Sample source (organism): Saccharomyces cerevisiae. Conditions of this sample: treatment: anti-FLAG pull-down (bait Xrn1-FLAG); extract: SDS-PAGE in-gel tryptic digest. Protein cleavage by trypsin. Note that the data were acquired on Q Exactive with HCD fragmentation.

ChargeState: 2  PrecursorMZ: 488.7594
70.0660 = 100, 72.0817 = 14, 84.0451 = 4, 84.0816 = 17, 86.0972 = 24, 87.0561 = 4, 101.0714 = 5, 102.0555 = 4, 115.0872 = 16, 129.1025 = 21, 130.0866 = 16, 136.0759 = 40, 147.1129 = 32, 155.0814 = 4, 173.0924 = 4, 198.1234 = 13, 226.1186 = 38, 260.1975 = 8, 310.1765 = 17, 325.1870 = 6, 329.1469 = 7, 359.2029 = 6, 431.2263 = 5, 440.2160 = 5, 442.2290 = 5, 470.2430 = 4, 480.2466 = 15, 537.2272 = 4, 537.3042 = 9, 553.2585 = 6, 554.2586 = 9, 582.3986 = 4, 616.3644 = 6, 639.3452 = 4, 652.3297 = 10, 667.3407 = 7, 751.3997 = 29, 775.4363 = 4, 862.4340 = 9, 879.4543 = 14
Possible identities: {"PQVDNLYK": "50%", "PQVDNIYK": "50%"}
Measured neutral mass: 975.504 Da
Fragment matches for the first candidate:
imm. P	70.0660
imm. V	72.0817
imm. Q-NH3	84.0451
imm. K-NH3	84.0816
imm. L/I	86.0972
imm. N	87.0561
imm. Q	101.0714
y(1)-H2O	129.1025
y(1)-NH3	130.0866
imm. Y	136.0759
y(1)	147.1129
a(2)	198.1234
b(2)	226.1186
y(2)	310.1765
b(3)	325.1870
int. VDN	329.1469
y(7)-H2O++	431.2263
b(4)	440.2160
int. VDNL	442.2290
parent-NH3++	480.2466
b(5)-NH3	537.2272
y(4)	537.3042
b(5)	554.2586
a(6)	639.3452
y(5)	652.3297
b(6)	667.3407
y(6)	751.3997
y(7)-NH3	862.4340
y(7)	879.4543